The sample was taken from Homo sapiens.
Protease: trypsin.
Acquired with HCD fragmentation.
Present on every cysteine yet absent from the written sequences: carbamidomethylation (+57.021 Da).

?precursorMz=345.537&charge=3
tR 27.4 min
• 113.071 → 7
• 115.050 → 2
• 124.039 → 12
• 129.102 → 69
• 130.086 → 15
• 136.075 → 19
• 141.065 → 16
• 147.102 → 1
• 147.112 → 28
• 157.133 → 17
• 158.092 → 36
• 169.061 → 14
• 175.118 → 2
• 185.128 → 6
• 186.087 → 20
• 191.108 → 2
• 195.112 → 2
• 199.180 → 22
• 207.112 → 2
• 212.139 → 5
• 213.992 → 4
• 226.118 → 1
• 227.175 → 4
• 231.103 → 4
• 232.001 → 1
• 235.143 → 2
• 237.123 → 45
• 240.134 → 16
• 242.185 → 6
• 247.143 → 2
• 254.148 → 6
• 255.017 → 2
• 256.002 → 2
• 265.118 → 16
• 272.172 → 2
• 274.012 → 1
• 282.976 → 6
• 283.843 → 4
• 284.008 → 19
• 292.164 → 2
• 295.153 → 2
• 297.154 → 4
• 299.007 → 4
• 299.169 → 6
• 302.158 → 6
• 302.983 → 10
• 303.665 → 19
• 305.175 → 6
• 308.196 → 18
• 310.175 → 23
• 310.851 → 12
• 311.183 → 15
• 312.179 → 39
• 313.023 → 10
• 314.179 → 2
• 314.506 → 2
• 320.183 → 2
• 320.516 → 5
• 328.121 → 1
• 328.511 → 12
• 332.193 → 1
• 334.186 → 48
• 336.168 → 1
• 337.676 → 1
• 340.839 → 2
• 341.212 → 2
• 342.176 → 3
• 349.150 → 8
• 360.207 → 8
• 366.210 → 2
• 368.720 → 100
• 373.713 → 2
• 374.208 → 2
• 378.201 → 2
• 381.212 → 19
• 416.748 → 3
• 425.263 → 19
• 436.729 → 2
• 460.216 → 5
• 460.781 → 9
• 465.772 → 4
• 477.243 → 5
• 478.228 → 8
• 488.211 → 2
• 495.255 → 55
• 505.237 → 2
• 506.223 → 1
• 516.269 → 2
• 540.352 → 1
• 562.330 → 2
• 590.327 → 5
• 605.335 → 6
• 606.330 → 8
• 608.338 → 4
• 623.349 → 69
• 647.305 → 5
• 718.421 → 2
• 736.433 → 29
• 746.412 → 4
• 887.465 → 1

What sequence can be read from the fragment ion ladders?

Given a precursor m/z of 345.537 and a charge of 3+, the neutral mass equals 1033.589 Da.

y series, read from the C-terminus, starting from water plus a proton (19.018):
y1 147.112: +128.094 = K
y2 310.175: +163.063 = Y
y3 381.212: +71.037 = A
y4 495.255: +114.043 = N
y5 623.349: +128.094 = K
y6 736.433: +113.084 = L/I
Subtracting the last y ion from MH+: 298.16 = an unresolved gap

The b series goes from the N-terminus, and its starting value is a proton (1.007):
b2 186.087: +185.080 = perhaps A + N, or G + Q (order unknown)
b3 299.169: +113.082 = L/I
b5 540.352: +241.183 = perhaps K + L/I (order unknown)

Sequence with mass gaps: [gap 185.080]LLKNAYK. Any L could be I.

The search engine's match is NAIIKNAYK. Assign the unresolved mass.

- NA: calculated 185.080, observed 185.080
Total: 1033.592 Da calculated, 1033.589 Da from the precursor.

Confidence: near certain
Assignments: 147.112 (y1), 310.175 (y2), 381.212 (y3), 191.108 (y3^2), 495.255 (y4), 623.349 (y5), 312.179 (y5^2), 736.433 (y6), 368.720 (y6^2), 425.263 (y7^2), 283.843 (y7^3), 460.781 (y8^2), 186.087 (b2), 299.169 (b3), 540.352 (b5), 129.102 (y1-H2O), 130.086 (y1-NH3), 292.164 (y2-H2O), 477.243 (y4-H2O), 478.228 (y4-NH3), 303.665 (y5-NH3^2), 360.207 (y6-NH3^2), 416.748 (y7-NH3^2), 169.061 (b2-NH3), 158.092 (a2), 157.133 (internal AI-CO), 185.128 (internal AI), 199.180 (internal II-CO), 227.175 (internal II), 242.185 (internal IK), 314.179 (internal KNA), 349.150 (internal NAY), 136.075 (imm. Y)